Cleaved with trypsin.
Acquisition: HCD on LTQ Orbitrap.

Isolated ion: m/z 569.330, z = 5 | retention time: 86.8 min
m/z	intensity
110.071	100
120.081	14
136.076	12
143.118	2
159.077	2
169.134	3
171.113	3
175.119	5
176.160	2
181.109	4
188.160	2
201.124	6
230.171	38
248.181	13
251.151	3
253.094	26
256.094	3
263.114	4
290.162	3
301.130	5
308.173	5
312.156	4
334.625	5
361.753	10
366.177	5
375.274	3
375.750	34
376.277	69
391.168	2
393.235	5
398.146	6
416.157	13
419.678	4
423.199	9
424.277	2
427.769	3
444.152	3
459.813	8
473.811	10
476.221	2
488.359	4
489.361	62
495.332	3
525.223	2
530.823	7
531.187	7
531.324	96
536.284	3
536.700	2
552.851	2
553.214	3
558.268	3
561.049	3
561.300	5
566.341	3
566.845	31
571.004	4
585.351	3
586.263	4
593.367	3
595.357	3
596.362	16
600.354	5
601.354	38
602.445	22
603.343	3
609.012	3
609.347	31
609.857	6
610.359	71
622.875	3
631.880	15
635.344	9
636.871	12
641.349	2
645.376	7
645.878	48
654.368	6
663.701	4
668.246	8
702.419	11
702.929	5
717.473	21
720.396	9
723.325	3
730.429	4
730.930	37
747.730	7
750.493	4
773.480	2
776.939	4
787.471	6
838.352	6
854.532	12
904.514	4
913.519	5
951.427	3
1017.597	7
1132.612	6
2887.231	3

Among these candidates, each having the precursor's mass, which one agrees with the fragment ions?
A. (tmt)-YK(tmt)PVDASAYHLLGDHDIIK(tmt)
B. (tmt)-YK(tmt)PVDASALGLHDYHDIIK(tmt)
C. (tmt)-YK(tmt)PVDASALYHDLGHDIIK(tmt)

Choose B, (tmt)-YK(tmt)PVDASALGLHDYHDIIK(tmt).

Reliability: 0.99
Marked peaks: 376.28 -> y1 | 489.36 -> y2 | 602.45 -> y3 | 717.47 -> y4 | 854.53 -> y5 | 427.77 -> y5^2 | 1017.60 -> y6 | 1132.61 -> y7 | 635.34 -> y8^2 | 720.40 -> y10^2 | 776.94 -> y11^2 | 393.24 -> b1 | 750.49 -> b2 | 375.75 -> b2^2 | 424.28 -> b3^2 | 473.81 -> b4^2 | 531.32 -> b5^2 | 566.85 -> b6^2 | 610.36 -> b7^2 | 645.88 -> b8^2 | 702.42 -> b9^2 | 730.93 -> b10^2 | 787.47 -> b11^2 | 571.00 -> b12^3 | 913.52 -> b13^2 | 609.35 -> b13^3 | 663.70 -> b14^3 | 747.73 -> b16^3 | 601.35 -> b7-H2O^2 | 636.87 -> b8-H2O^2 | 904.51 -> b13-H2O^2 | 143.12 -> int(LG-CO) | 159.08 -> int(AS) | 171.11 -> int(LG) | 251.15 -> int(LH) | 253.09 -> int(HD) | 301.13 -> int(YH) | 308.17 -> int(GLH) | 312.16 -> int(PVD) | 366.18 -> int(LHD) | 416.16 -> int(HDY) | 423.20 -> int(GLHD) | 531.19 -> int(DYHD) | 553.21 -> int(HDYH) | 110.07 -> imm(H) | 136.08 -> imm(Y) | 230.17 -> tag ion